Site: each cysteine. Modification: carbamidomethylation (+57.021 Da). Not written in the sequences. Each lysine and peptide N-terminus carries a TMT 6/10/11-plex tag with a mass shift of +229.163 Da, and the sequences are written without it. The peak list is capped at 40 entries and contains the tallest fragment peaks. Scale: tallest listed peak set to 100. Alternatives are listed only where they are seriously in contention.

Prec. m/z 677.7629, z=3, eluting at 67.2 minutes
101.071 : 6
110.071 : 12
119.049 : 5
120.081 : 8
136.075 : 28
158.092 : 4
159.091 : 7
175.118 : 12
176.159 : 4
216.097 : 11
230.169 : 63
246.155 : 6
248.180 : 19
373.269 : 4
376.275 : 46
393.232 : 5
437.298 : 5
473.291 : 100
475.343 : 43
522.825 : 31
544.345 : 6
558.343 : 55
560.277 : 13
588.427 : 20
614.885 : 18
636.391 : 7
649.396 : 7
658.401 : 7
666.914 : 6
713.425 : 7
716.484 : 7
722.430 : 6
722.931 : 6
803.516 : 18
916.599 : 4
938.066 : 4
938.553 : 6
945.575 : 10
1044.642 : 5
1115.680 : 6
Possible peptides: {"KSVGDVALSQIVK": "99%"}
PTMs: only the fixed ones; Theoretical neutral mass: 2030.2708 Da; Bond coverage: 9 of 12; Source protein: Activating signal cointegrator 1 complex subunit 3 (Ascc3, E9PZJ8); Position in protein: 595-607; Species: Mus musculus
Peak labels: {"376.275": "y(1)", "475.343": "y(2)", "588.427": "y(3)", "716.484": "y(4)", "803.516": "y(5)", "916.599": "y(6)", "722.931": "y(12) 2+", "945.575": "b(5)", "473.291": "b(5) 2+", "1044.642": "b(6)", "522.825": "b(6) 2+", "1115.680": "b(7)", "558.343": "b(7) 2+", "614.885": "b(8) 2+", "658.401": "b(9) 2+", "722.430": "b(10) 2+", "649.396": "b(9)-H2O 2+", "713.425": "b(10)-H2O 2+", "216.097": "SQ internal", "101.071": "immonium Q", "230.169": "intact tag"}

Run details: The sample is from Mus musculus. Experimental condition: material: CD4+ T cell blasts; extract: streptavidin affinity purification; mixed: p110δ-AviTag vs control pull-down, unstimulated vs TCR-stimulated. Proteolysis: trypsin. Run on Q Exactive Plus, fragmented with HCD.